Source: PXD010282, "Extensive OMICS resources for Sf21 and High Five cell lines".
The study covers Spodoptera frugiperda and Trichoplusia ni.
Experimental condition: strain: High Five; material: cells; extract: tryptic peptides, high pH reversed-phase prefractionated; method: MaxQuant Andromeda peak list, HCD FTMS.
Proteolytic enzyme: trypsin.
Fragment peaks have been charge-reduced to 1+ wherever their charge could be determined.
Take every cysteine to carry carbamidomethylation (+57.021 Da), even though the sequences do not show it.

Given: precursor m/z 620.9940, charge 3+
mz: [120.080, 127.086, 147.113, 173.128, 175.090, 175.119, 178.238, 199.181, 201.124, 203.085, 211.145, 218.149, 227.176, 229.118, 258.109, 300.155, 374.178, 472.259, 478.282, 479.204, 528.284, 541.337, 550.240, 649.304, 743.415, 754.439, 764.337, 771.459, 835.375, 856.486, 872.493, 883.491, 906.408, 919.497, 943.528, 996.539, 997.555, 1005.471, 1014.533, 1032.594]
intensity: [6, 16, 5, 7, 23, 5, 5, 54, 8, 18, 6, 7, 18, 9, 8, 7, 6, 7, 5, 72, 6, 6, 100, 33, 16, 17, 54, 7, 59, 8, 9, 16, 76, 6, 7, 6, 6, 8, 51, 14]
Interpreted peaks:
175.119	y1 +R
479.204	y4 +GCS
550.240	y5 +A
649.304	y6 +V
764.337	y7 +D
835.375	y8 +A
906.408	y9 +A
1005.471	y10 +V
203.085	b2 +AM
472.259	b5 +LGV
743.415	b8 +LSA
856.486	b9 +L
175.090	a2
173.128	internal LS-CO
201.124	internal LS
258.109	internal AAD
What it could be:
* AMLGVLSALVAADVAGCSR (99%)
Mods: only the fixed ones
Error: +0.2 ppm
Matched intensity: 63%
Protein match: Cullin-associated NEDD8-dissociated protein 1 (LOC113496611, A0A7E5VTL8)
Species: Trichoplusia ni
Measured neutral mass: 1859.960 Da